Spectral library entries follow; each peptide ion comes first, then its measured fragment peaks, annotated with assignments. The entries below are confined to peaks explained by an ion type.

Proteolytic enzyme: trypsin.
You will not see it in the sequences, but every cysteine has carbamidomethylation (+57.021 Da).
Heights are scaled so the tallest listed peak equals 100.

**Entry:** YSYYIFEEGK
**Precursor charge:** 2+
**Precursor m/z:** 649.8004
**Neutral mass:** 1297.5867
m/z,intensidad,asignación
102.0549,6,immonium E
120.0807,13,immonium F
129.1021,9,y1-H2O
130.0862,5,y1-NH3
136.0757,100,immonium Y
147.1126,5,y1
187.0713,2,internal EG
204.1343,9,y2
223.1078,15,a2
233.0923,3,b2-H2O
249.1246,1,internal FE-CO
249.1599,1,internal YI-CO
251.1019,10,b2
259.0921,1,internal EE
277.1180,3,internal FE
277.1518,1,internal YI
299.1388,7,internal YY-CO
315.1663,6,y3-H2O
327.1331,5,internal YY
333.1764,5,y3
396.1545,6,b3-H2O
414.1658,2,b3
444.2056,2,y4-H2O
462.2169,4,y4
609.2861,13,y5
722.3718,10,y6
885.4291,8,y7
1048.4893,4,y8
1049.4944,4,y8 M+1
1135.5081,1,y9
Probability: 99%

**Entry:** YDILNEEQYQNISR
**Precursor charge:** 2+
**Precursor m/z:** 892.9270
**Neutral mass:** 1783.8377
m/z,intensidad,asignación
136.0757,43,immonium Y
175.1195,17,y1
251.1030,13,a2
262.1493,54,y2
279.0969,100,b2
356.1934,13,internal QNI
392.1816,68,b3
617.3337,22,y5
780.4028,42,y6
908.4585,37,y7
1037.4952,55,y8
1166.5378,26,y9
1280.5883,85,y10
1393.6665,52,y11
Probability: 99%

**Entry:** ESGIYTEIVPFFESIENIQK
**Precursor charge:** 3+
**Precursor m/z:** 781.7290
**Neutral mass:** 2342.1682
m/z,intensidad,asignación
120.0821,16,immonium F
387.1808,14,b4
502.2921,38,y4
521.2421,37,internal PFFE
532.2387,20,b5-H2O
631.3448,44,y5
633.2799,20,b6-H2O
651.3033,16,b6
744.4279,21,y6
762.3255,19,b7-H2O
831.4566,98,y7
875.4301,17,b8-H2O
942.4822,13,y8-H2O
960.4923,25,y8
992.4753,17,b9
1107.5725,38,y9
1254.6392,18,y10
1351.7064,100,y11
Probability: 99%

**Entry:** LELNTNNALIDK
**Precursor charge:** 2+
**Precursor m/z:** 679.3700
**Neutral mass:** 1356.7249
m/z,intensidad,asignación
102.0551,11,immonium E
129.1022,12,y1-H2O
130.0861,11,y1-NH3
147.1127,19,y1
200.1388,3,internal LN-CO
215.1389,92,a2
216.0976,5,internal NT
225.1236,5,b2-H2O
228.1340,12,internal LN
243.1339,100,b2
262.1392,36,y2
299.1702,2,internal NAL
300.1287,5,internal NNA
329.1812,2,internal LNT
356.2174,3,b3
375.2238,16,y3
401.1773,2,internal TNNA
413.2133,4,internal NNAL
444.1826,2,internal NTNN
488.3070,15,y4
559.3445,9,y5
673.3896,9,y6
787.4308,14,y7
853.4129,2,b8-NH3
888.4801,24,y8
984.5120,5,y9-H2O
985.4985,11,y9-NH3
1002.5241,29,y9
1097.5936,2,y10-H2O
1115.6073,26,y10
Probability: 99%